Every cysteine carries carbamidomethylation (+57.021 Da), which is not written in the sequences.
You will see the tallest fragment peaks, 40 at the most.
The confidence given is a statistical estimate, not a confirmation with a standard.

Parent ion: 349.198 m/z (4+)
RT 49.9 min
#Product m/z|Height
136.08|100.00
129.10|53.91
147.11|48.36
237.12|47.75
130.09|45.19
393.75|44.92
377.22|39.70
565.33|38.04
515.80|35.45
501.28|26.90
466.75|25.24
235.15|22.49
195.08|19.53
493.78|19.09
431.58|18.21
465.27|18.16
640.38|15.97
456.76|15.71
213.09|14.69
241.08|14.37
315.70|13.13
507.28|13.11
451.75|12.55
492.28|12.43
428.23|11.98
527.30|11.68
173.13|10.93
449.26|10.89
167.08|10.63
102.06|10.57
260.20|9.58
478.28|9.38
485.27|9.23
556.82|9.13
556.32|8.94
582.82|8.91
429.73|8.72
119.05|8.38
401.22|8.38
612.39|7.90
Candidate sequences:
  TYVTPRRPFEK [99%]
PTMs: none
Protein's organism: Homo sapiens
Measured neutral mass: 1392.763 Da
Order not fixed by the main ion series: P5-E10
Interpreted peaks: E immonium = 102.06 | y1-H2O = 129.10 | y1-NH3 = 130.09 | Y immonium = 136.08 | y1 = 147.11 | a2 = 237.12 | y9(3+) = 377.22 | y10(3+) = 431.58 | y7-NH3(2+) = 456.76 | y7(2+) = 465.27 | y8-NH3(2+) = 507.28 | y8(2+) = 515.80 | y9-H2O(2+) = 556.32 | y9-NH3(2+) = 556.82 | y9(2+) = 565.33

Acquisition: Sample source (organism): Homo sapiens. Recorded for this sample: method: Q Exactive, LC-MS/MS. Proteins were proteolysed with trypsin. Ion dissociation was performed by HCD.